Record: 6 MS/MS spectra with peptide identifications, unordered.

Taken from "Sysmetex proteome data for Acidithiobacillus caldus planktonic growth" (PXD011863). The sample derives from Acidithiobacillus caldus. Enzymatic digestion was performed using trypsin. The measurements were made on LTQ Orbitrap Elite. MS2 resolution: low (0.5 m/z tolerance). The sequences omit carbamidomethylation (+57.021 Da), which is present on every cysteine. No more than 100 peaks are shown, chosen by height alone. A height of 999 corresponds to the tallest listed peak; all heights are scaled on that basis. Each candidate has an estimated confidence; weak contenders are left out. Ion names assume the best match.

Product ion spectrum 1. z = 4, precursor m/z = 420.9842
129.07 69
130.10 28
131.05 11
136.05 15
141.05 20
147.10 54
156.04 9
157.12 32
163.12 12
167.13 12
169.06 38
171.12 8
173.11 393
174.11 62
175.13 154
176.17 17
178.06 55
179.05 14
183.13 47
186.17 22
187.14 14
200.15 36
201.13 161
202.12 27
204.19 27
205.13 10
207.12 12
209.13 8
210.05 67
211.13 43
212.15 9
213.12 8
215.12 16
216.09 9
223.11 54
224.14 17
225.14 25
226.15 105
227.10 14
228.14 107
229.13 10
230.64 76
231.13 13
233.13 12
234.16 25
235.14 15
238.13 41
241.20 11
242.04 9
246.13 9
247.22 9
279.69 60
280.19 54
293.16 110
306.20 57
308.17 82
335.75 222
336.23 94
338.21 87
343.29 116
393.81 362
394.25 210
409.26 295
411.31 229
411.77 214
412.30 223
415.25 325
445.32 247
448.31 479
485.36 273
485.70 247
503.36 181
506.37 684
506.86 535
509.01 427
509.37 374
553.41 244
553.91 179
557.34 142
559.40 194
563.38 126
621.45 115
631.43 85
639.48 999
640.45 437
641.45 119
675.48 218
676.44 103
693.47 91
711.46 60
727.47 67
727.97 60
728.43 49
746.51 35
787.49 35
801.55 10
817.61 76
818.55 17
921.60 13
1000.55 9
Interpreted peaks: 129.07 a1, 157.12 y1-H2O, 175.13 y1, 200.15 a2, 210.05 b2-H2O, 223.11 y4^2+, 228.14 b2, 280.19 b5^2+, 308.17 b3-NH3, 335.75 y6^2+, 338.21 b9^3+, 393.81 b7^2+, 445.32 y4, 448.31 y8^2+, 485.36 y13^3+, 506.37 b9^2+, 509.01 y14^3+, 559.40 b5, 727.47 y13^2+
Best hit: RAPYAARPQPQGGRR
Assignment confidence: 0.99
Chemical formula: C71H117N29O19
Precursor error: -0.2 ppm
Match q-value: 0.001

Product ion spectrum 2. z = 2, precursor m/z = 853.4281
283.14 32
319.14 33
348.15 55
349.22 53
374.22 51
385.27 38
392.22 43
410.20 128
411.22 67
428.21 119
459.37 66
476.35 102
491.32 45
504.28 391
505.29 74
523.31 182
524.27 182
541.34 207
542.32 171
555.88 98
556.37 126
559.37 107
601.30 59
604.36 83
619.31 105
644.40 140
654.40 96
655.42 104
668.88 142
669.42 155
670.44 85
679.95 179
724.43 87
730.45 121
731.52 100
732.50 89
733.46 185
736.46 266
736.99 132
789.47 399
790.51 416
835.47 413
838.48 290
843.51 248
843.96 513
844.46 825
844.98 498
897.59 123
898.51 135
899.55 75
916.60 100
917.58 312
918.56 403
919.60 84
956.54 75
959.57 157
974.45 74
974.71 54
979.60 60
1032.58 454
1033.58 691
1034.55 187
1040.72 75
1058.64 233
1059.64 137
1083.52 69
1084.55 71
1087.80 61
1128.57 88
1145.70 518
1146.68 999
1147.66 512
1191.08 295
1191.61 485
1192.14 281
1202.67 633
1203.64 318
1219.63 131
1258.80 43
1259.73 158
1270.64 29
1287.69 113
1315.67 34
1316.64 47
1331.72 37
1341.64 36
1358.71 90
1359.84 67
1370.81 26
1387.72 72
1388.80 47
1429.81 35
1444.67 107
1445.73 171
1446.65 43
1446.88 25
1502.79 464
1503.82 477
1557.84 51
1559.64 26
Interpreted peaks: 319.14 y3, 348.15 b3, 504.28 y5, 601.30 y6-H2O, 619.31 y6, 644.40 y12^2+, 679.95 y13^2+, 730.45 b7-NH3, 736.46 y14^2+, 844.46 parent-H2O^2+, 956.54 b9-H2O, 959.57 y9, 974.45 b9, 1040.72 y10-H2O, 1058.64 y10, 1059.64 y10 isotope, 1087.80 b10, 1202.67 b11, 1203.64 b11 isotope, 1259.73 b12, 1270.64 y12-NH3, 1287.69 y12, 1341.64 y13-NH3, 1358.71 y13, 1370.81 b13-NH3, 1387.72 b13, 1388.80 b13 isotope, 1502.79 b14, 1503.82 b14 isotope, 1559.64 b15
Best hit: YALANDVARLDGQDGK
Assignment confidence: 0.99
Chemical formula: C72H116N22O26
Precursor error: -0.9 ppm
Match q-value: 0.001

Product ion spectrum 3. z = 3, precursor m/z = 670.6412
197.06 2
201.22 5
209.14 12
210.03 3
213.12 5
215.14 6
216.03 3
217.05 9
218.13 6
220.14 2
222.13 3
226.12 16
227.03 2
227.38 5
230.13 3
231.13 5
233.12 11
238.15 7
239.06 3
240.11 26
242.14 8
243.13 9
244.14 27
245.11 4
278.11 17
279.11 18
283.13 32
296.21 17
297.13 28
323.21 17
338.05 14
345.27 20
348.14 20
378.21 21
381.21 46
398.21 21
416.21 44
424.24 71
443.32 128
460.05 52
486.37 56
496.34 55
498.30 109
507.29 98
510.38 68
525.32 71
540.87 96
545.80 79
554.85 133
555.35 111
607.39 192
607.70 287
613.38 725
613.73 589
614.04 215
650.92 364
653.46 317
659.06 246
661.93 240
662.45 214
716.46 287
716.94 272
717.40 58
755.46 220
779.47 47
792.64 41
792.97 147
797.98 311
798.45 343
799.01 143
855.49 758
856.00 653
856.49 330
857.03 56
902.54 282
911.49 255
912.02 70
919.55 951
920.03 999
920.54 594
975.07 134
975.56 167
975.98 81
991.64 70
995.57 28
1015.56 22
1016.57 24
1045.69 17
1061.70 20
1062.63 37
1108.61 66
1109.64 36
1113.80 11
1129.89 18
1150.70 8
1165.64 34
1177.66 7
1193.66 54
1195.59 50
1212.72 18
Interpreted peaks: 283.13 b3-H2O, 378.21 y6^2+, 381.21 y3, 398.21 b4-H2O, 416.21 b4, 498.30 b8^2+, 510.38 y4, 545.80 b9-H2O^2+, 554.85 b9^2+, 613.38 y14^3+, 650.92 y10^2+, 716.46 y11^2+, 755.46 y6, 797.98 y12^2+, 855.49 y13^2+, 902.54 y7, 919.55 y14^2+, 995.57 b8, 1015.56 y8, 1108.61 b9, 1109.64 b9 isotope
Best hit: ATQDYMERIFNMESFK
Assignment confidence: 0.99
Chemical formula: C88H132N22O28S2
Precursor error: -0.3 ppm
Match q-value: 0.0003

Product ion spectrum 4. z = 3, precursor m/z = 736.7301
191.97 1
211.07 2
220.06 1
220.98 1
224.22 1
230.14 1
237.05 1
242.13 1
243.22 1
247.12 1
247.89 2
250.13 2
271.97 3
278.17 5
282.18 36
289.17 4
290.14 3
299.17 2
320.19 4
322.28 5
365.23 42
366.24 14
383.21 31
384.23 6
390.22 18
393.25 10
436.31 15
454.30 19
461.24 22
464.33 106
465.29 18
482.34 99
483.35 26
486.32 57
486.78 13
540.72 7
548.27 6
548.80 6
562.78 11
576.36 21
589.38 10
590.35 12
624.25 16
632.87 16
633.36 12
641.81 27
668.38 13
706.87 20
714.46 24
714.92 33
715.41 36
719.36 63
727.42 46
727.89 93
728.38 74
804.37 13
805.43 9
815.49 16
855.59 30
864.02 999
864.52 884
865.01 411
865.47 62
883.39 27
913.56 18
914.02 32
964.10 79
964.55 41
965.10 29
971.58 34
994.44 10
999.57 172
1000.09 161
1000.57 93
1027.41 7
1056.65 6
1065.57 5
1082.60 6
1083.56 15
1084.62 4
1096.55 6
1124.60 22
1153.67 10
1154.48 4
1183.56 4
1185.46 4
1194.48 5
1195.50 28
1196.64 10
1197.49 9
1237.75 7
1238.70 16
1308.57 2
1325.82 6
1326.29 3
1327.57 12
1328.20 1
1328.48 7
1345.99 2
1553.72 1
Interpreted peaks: 282.18 b3, 365.23 b4-H2O, 366.24 b4-H2O isotope, 383.21 b4, 384.23 b4 isotope, 464.33 b5-H2O, 465.29 b5-H2O isotope, 482.34 b5, 483.35 b5 isotope, 486.32 y9^2+, 576.36 y16^3+, 714.46 y13^2+, 864.02 y16^2+, 964.10 y18^2+, 971.58 y9, 999.57 y19^2+
Best hit: PIATVPTTPFPDQRPGTSGLR
Assignment confidence: 0.90
Chemical formula: C98H158N28O30
Precursor error: -0.6 ppm
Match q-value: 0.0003

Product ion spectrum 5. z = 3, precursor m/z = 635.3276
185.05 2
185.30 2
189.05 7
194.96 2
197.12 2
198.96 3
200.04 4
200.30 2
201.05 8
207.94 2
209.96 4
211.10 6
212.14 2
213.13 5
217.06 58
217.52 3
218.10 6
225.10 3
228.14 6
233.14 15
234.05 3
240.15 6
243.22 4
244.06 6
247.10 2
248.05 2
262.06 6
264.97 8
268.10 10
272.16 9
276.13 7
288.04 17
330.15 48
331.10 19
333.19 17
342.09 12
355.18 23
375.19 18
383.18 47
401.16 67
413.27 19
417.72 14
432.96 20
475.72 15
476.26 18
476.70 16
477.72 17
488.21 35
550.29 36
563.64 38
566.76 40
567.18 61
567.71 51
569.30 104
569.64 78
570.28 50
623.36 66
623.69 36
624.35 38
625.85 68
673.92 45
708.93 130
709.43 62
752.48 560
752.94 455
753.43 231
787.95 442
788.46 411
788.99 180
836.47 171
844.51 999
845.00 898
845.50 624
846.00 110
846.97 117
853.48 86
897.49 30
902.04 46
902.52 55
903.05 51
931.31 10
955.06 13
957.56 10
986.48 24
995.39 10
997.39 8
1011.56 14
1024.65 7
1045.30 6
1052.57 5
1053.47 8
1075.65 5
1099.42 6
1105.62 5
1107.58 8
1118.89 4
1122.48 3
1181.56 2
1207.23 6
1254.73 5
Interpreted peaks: 217.06 b2, 330.15 b3, 383.18 b4-H2O, 401.16 b4, 488.21 b5, 563.64 y14^3+, 708.93 y11^2+, 752.48 y12^2+, 787.95 y13^2+, 844.51 y14^2+, 902.04 y15^2+
Best hit: TDLASAYLIEKEPYYK
Assignment confidence: 0.90
Chemical formula: C89H134N18O28
Precursor error: -0.3 ppm
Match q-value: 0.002

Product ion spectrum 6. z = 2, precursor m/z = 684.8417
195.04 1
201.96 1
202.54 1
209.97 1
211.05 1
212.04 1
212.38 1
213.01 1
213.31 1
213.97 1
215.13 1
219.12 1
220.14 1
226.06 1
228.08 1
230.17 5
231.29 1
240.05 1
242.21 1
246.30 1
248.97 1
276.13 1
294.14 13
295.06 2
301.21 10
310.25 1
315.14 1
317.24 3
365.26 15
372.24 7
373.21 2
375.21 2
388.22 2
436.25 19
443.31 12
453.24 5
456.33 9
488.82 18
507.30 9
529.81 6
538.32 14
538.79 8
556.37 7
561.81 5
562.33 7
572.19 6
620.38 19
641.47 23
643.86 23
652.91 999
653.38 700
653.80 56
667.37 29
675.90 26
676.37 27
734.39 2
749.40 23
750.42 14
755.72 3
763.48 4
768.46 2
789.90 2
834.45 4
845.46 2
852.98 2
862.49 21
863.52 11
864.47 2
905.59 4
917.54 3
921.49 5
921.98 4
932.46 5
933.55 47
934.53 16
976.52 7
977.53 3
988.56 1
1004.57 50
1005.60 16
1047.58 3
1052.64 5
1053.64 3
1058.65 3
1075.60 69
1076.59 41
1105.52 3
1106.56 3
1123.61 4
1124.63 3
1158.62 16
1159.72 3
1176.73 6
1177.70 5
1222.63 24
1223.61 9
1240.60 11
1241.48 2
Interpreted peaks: 675.90 parent-H2O^2+, 862.49 b7, 863.52 b7 isotope, 933.55 b8, 934.53 b8 isotope, 1004.57 b9, 1005.60 b9 isotope, 1075.60 b10, 1076.59 b10 isotope, 1222.63 b11, 1223.61 b11 isotope
Best hit: VFGRCELAAAM(+15.99)K
Assignment confidence: 0.90
Chemical formula: C58H97N17O17S2
Precursor error: -0.1 ppm
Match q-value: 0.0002